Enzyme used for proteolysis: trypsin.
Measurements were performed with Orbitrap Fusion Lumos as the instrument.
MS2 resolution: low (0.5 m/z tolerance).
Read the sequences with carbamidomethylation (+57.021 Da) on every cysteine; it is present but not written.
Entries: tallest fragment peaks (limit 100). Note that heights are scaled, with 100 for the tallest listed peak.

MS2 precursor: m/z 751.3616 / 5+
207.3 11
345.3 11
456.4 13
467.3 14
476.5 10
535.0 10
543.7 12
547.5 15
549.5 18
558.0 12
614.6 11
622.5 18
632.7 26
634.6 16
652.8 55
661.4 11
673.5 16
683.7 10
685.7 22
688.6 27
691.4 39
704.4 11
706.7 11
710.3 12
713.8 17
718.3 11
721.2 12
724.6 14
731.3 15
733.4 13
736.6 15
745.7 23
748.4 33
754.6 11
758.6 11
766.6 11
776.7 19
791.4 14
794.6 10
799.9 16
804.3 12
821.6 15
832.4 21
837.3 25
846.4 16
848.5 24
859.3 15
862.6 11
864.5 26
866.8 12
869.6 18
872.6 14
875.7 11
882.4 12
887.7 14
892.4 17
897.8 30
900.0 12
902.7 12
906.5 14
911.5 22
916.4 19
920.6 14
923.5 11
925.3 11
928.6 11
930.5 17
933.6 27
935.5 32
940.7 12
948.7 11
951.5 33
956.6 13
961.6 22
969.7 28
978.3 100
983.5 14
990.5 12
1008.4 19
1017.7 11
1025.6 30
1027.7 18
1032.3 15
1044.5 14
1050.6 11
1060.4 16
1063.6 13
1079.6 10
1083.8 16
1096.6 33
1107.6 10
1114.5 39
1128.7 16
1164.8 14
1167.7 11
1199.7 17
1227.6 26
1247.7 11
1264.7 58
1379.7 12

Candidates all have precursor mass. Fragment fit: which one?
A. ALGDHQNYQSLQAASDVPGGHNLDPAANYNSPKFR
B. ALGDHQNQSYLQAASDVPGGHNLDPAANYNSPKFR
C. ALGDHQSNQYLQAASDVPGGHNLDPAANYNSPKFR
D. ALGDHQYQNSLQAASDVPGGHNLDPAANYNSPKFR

Answer: B (ALGDHQNQSYLQAASDVPGGHNLDPAANYNSPKFR). b and y ions that find a matching peak: 33 for A, 36 for B, 34 for C and 33 for D.

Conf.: 0.99
Annotated peaks: y7(2+) at 456.4, b9(2+) at 476.5, y4 at 547.5, b10(2+) at 558.0, y18(3+) at 652.8, b7-H2O at 718.3, y6 at 748.4, b8-H2O at 846.4, b8 at 864.5, y15(2+) at 872.6, b17(2+) at 900.0, y7 at 911.5, a9 at 923.5, b18(2+) at 948.7, b9 at 951.5, y18(2+) at 978.3, y8 at 1025.6, y19(2+) at 1027.7, y9-NH3 at 1079.6, y9 at 1096.6, b10 at 1114.5, y21(2+) at 1128.7, y10 at 1167.7, y23(2+) at 1199.7, b11 at 1227.6, y11-NH3 at 1247.7, y11 at 1264.7, y12 at 1379.7